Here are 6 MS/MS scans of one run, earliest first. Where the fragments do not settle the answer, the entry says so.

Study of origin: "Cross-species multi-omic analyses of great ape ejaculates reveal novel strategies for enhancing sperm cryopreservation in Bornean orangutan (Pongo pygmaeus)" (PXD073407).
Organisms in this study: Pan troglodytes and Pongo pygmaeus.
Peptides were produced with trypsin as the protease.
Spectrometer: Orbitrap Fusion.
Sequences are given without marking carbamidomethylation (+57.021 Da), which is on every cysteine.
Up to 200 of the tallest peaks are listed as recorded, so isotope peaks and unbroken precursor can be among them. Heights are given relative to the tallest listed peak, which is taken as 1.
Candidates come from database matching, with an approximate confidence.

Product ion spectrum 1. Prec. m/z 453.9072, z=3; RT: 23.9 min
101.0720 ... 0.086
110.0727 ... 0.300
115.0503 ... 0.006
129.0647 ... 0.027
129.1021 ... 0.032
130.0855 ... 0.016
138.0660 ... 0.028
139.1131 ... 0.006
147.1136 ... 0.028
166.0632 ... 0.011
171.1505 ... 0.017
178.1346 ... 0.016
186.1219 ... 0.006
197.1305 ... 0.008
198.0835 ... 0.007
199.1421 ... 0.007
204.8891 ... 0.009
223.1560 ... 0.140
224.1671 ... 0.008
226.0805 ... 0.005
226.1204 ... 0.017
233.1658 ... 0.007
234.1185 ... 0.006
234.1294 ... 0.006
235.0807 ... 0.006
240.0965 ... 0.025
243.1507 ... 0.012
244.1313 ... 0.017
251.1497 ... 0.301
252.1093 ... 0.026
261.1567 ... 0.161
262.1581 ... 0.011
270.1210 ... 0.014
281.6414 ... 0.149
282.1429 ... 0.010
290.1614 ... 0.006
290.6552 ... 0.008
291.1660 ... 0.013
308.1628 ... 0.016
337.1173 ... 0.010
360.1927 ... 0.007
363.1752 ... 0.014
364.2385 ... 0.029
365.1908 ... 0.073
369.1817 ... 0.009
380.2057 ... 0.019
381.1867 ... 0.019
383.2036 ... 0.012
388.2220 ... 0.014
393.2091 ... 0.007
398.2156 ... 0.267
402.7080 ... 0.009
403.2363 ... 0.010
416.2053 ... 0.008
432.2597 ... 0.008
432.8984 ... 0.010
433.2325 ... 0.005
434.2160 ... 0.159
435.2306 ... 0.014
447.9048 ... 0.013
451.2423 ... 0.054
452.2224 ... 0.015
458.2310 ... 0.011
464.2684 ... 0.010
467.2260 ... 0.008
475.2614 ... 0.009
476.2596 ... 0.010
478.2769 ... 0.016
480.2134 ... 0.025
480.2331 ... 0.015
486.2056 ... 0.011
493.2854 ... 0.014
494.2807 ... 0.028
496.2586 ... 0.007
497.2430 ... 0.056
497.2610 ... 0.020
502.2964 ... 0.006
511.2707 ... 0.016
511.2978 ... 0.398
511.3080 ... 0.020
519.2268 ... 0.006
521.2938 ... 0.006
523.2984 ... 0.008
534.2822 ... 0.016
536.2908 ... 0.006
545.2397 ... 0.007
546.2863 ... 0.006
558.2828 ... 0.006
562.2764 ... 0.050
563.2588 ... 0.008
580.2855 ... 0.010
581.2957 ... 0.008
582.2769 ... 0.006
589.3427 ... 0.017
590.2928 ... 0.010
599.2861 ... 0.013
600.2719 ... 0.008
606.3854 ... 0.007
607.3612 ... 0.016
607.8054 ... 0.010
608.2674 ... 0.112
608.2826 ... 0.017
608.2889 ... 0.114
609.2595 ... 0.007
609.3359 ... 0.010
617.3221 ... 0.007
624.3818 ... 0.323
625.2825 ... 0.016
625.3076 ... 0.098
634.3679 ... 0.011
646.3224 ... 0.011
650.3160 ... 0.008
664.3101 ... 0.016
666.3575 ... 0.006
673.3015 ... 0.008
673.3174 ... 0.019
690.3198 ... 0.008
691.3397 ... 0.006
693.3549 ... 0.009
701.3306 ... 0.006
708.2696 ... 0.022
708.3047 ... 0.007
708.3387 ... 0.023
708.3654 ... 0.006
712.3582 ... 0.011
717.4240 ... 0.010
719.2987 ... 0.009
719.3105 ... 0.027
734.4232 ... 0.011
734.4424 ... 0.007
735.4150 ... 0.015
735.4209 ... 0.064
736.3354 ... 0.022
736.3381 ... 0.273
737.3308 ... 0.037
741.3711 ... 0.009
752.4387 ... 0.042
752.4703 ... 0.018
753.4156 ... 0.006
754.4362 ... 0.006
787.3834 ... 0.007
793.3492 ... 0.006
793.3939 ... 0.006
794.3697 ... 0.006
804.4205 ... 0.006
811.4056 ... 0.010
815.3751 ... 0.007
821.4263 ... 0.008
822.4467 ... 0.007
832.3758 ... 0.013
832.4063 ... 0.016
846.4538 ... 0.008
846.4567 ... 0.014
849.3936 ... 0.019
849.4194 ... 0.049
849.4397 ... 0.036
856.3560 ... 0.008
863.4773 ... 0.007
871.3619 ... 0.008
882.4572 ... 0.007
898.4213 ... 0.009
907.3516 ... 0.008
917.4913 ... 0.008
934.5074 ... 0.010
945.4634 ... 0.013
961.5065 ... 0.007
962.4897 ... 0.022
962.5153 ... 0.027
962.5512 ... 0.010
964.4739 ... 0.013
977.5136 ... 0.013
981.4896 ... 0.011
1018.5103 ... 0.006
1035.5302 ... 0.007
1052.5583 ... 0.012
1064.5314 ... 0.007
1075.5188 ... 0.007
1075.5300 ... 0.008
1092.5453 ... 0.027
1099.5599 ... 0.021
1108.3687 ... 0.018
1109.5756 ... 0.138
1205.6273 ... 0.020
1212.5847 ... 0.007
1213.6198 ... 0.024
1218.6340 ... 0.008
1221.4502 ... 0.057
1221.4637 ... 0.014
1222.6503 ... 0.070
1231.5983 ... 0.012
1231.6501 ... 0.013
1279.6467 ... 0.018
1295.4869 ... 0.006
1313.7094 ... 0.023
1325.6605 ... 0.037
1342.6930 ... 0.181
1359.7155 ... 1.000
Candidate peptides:
* HLGGS(fo)QQLLHNK | favoured
Marked peaks:
1359.7155,p
511.2978,y4
624.3818,y5
251.1497,b2
110.0727,Imm-H
736.3381,b7
398.2156,y3
261.1567,y2
223.1560,a2
1109.5756,y10
101.0720,Imm-Q
365.1908,b4
1222.6503,y11
849.4194,b8
752.4387,y6
129.1021,y1-H2O
147.1136,y1
494.2807,y4-NH3
719.3105,b7-NH3
962.5153,b9
1092.5453,y10-NH3
252.1093,int(HN)
480.2134,b5
1213.6198,b11
708.3387,a7
1099.5599,b10
1205.6273,y11-NH3
381.1867,y3-NH3
380.2057,y3-H2O
244.1313,y2-NH3
608.2826,b6
832.4063,b8-NH3
607.3612,y5-NH3
130.0855,y1-NH3
478.2769,int(LLHN)
452.2224,a5
735.4150,y6-NH3
493.2854,y4-H2O
977.5136,y8-H2O
945.4634,b9-NH3
447.9048,p-H2O 3+
1052.5583,y9
262.1581,y2 13C
934.5074,a9
580.2855,a6
416.2053,b8-H2O 2+
821.4263,a8
863.4773,y7-NH3
1035.5302,y9-NH3
115.0503,int(GG)
290.1614,b3-H2O
546.2863,y10-H2O 2+

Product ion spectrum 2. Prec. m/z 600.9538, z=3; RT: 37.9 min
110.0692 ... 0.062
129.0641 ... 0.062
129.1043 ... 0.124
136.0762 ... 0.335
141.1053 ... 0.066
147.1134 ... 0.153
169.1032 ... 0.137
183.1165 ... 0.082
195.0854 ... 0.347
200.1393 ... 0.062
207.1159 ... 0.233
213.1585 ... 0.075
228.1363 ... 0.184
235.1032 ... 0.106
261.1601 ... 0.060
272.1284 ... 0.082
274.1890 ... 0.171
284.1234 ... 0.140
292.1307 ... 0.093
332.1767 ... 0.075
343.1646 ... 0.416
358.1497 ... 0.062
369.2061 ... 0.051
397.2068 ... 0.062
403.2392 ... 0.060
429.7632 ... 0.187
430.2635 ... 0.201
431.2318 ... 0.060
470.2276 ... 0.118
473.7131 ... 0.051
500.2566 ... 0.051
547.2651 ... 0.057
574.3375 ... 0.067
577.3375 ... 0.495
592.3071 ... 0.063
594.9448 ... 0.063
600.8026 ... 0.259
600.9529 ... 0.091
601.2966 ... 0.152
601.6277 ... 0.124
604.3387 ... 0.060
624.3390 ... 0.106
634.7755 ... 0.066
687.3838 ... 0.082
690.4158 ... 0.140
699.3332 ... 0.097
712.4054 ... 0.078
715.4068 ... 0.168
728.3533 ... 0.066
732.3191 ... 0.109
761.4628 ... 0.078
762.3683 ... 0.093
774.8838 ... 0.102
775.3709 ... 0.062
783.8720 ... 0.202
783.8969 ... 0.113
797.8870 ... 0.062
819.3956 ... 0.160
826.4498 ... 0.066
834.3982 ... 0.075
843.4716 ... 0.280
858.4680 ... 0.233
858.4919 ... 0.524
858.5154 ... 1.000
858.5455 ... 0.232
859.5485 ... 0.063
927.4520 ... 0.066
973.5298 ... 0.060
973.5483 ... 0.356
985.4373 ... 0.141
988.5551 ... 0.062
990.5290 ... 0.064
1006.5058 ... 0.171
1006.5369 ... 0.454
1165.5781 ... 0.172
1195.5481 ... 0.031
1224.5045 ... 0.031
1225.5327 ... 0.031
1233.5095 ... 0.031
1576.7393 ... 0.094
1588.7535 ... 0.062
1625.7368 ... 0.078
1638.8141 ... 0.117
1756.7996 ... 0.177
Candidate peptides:
* YAGLKPGELPTCESLK with a potassium ion in place of a proton (+37.956 Da) (unlocalised) | favoured
Marked peaks:
136.0762,Imm-Y
207.1159,a2
783.8720,y14 2+
1165.5781,b11
819.3956,y15 2+
147.1134,y1
235.1032,b2
774.8838,y14-H2O 2+
292.1307,b3
600.9529,p 3+
687.3838,b7
834.3982,y7
634.7755,y11 2+
594.9448,p-H2O 3+
775.3709,y14-NH3 2+

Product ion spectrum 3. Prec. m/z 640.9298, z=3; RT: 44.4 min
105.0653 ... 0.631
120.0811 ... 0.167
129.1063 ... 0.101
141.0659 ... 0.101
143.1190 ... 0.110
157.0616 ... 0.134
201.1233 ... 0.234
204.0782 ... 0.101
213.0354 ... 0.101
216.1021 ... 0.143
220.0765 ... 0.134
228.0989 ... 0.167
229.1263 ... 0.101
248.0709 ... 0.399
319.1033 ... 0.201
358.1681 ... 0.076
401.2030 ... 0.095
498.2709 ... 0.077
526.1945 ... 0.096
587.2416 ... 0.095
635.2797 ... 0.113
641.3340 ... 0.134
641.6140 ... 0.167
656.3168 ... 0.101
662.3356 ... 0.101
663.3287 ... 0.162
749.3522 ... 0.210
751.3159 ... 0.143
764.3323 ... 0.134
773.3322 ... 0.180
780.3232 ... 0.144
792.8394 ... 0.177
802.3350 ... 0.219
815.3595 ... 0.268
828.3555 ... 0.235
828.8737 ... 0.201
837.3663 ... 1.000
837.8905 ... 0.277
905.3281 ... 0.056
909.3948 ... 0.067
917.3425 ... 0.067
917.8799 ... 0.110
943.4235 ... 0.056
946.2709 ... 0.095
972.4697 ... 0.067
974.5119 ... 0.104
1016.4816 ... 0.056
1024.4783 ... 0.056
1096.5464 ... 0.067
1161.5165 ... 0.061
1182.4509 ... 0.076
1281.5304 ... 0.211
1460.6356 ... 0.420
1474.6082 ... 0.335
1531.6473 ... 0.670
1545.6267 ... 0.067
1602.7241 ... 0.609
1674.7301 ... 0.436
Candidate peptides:
* SCAAAGTECLISGWGNTK + a calcium ion in place of two protons (+37.947 Da) (site open) | uncertain
Marked peaks:
837.3663,y16 2+
1531.6473,y14
1460.6356,y13
248.0709,b2
828.3555,y16-H2O 2+
749.3522,y7
319.1033,b3
792.8394,y15-H2O 2+
220.0765,a2
662.3356,y6
946.2709,b9

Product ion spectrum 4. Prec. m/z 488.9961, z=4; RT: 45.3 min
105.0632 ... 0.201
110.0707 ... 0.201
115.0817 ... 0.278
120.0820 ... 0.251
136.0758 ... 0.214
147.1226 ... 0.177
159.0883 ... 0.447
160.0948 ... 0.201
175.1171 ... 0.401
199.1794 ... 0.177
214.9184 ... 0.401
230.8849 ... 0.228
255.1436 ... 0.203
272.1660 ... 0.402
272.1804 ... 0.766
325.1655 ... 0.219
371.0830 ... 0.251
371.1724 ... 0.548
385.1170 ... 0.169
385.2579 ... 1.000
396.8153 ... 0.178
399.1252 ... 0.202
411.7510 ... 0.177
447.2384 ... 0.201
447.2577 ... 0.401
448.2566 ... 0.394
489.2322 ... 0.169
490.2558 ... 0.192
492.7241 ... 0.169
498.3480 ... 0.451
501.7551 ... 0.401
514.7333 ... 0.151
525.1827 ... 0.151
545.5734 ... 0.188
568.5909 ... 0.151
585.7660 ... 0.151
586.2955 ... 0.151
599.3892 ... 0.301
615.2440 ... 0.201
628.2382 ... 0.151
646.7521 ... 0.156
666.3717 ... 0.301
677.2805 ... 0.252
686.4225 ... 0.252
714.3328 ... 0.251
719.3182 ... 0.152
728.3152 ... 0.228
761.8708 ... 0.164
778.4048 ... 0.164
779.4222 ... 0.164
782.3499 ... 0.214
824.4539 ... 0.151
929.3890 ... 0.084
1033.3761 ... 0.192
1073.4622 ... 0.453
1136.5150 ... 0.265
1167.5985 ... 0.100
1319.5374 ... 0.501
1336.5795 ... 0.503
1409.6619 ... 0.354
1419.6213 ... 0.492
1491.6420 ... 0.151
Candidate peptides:
* EEHEVAVLGAPPSTILPR and a calcium ion in place of two protons (+37.947 Da), position not fixed by the fragments | uncertain
Marked peaks:
385.2579,y3
1336.5795,b13-H2O
1073.4622,b10
175.1171,y1
599.3892,y5
686.4225,y6
255.1436,y2-NH3
110.0707,Imm-H
779.4222,y15 2+
719.3182,b14-H2O 2+
585.7660,b11 2+

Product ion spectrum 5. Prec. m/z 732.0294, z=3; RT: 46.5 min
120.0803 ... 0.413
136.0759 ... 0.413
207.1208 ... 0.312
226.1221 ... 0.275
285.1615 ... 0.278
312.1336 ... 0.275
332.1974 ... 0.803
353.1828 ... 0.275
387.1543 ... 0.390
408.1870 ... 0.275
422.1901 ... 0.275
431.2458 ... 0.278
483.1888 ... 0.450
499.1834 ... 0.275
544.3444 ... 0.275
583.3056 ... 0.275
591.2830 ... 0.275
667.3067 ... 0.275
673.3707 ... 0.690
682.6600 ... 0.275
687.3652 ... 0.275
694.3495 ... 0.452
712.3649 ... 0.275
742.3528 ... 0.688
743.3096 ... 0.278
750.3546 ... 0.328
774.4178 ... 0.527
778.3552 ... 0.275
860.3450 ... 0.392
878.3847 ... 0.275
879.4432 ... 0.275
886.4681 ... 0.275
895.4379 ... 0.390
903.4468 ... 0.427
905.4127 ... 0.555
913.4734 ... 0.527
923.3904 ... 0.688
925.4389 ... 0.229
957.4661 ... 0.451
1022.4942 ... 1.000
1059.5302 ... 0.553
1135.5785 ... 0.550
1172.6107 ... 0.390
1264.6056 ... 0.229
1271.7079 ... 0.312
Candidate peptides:
* KQGGSQSSYVLQT(fo)EELVANK | outside chance
Marked peaks:
1022.4942,b10
332.1974,y3
742.3528,b8-H2O
905.4127,b9-H2O
1059.5302,y9
1135.5785,b11
913.4734,y8-H2O
903.4468,y16-H2O 2+
120.0803,b2-H2O 2+
136.0759,Imm-Y
387.1543,int(QT(fo)E)
1172.6107,y10
1271.7079,y11
544.3444,y5

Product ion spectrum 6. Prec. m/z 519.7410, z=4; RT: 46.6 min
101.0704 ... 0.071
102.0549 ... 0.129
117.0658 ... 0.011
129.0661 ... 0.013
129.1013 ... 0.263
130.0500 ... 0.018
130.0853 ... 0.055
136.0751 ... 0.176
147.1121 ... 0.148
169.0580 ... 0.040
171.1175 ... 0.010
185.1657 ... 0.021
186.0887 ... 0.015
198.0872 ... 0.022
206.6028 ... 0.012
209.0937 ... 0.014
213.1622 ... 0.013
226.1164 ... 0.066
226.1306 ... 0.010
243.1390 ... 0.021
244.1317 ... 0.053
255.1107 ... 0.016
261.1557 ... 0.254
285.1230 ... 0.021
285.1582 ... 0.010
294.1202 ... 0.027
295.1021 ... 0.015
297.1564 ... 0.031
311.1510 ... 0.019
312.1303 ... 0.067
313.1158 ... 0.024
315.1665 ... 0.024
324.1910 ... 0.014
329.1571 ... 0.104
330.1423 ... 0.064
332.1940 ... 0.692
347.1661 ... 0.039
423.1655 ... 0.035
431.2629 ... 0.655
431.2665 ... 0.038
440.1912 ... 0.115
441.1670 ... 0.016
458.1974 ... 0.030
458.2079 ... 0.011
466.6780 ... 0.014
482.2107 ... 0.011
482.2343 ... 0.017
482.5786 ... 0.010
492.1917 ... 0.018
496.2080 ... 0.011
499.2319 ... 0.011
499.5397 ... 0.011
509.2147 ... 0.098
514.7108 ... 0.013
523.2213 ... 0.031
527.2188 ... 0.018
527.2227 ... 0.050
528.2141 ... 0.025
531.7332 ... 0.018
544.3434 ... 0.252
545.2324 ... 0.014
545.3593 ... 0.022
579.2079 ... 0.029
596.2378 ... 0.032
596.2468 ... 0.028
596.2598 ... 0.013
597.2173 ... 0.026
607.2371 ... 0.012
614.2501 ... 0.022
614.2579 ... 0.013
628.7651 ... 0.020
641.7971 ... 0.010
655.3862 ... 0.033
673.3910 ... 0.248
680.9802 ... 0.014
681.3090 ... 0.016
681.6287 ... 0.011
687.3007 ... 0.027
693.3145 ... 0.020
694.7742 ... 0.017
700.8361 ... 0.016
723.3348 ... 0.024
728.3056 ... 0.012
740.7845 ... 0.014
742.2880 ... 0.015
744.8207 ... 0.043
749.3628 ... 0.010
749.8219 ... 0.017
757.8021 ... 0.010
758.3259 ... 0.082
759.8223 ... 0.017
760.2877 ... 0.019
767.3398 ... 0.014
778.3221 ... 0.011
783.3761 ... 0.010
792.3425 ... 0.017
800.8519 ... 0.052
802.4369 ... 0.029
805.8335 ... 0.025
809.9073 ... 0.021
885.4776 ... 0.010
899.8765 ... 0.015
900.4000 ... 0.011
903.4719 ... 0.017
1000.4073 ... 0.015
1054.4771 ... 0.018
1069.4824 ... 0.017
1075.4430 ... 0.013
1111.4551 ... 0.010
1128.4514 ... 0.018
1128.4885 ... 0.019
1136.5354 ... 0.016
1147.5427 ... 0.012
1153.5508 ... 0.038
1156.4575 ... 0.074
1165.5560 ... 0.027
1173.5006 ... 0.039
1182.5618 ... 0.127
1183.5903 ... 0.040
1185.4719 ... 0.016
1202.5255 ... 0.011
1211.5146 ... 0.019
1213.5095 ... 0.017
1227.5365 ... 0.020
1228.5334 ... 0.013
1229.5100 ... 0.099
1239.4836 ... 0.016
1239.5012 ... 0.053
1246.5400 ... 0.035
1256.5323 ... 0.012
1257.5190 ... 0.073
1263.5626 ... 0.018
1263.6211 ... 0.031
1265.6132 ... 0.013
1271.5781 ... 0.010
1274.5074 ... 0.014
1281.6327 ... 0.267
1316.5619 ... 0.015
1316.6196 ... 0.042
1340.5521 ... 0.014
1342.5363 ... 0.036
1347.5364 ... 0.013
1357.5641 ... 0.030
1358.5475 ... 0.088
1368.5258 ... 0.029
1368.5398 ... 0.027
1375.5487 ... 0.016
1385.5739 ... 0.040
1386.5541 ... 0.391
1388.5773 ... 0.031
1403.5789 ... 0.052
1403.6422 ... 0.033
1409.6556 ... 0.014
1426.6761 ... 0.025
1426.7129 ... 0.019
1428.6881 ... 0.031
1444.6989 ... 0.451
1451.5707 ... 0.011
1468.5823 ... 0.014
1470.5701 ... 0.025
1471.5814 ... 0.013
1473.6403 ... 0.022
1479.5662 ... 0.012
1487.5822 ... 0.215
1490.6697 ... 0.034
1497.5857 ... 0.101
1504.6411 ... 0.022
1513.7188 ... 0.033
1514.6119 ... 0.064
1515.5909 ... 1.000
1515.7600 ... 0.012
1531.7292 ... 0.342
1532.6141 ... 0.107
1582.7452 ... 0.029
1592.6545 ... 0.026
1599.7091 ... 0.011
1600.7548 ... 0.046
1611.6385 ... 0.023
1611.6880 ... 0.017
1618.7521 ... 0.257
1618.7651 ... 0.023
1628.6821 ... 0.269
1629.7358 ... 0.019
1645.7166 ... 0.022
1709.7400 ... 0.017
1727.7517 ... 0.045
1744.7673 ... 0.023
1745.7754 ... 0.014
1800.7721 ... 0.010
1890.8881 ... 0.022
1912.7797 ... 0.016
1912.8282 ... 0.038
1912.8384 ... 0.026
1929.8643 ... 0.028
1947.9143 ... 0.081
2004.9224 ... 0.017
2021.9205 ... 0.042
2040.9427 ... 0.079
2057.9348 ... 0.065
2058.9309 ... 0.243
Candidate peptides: not identified